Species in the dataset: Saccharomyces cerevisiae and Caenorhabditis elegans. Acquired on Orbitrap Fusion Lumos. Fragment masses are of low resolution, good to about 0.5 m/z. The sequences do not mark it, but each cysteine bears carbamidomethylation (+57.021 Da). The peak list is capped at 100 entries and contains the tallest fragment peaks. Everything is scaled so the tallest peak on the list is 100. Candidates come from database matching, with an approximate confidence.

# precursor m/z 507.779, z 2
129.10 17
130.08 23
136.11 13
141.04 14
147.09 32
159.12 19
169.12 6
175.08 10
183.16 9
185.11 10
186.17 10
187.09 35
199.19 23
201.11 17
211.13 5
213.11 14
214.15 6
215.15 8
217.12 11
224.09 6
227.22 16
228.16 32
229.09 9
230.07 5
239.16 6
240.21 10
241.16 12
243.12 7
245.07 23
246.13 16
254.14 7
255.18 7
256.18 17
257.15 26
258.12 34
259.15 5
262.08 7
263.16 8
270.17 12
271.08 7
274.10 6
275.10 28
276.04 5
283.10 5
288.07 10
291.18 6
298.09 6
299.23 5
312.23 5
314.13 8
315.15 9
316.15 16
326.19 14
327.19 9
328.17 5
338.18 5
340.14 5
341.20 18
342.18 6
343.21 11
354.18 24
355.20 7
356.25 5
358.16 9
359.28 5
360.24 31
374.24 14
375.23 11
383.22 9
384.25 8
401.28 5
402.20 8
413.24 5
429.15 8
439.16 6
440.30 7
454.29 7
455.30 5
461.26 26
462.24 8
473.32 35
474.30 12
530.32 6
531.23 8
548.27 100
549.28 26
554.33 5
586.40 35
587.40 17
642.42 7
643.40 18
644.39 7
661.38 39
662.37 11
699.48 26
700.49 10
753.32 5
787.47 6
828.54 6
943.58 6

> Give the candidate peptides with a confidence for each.
- [-17.0265]-QELLSSVQK | very strong

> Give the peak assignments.
y5 = 548.27, y6 = 661.38, y2-NH3 = 258.12, y1 = 147.09, y2 = 275.10, y2-H2O = 257.15, y5 iso1 = 549.28, y4 = 461.26, b3 = 354.18, y1-NH3 = 130.08, y6-H2O = 643.40, y1-H2O = 129.10, a3 = 326.19, y3 = 374.24, a2 = 213.11, b2 = 241.16, y6 iso1 = 662.37, y5-NH3 = 531.23, y4 iso1 = 462.24, b3 iso1 = 355.20, y5-H2O = 530.32, b2-NH3 = 224.09, b5 = 554.33

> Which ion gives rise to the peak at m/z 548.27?
m/z 548.27 is identified as y5, representing the last 5 residues (SSVQK), charge 1+.

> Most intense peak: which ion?
Assignment for m/z 548.27: y5, i.e. the last 5 residues (SSVQK), charge 1+.

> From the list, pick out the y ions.
y1, y2, y3, y4, y5 and y6.

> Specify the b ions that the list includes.
b2, b3 and b5.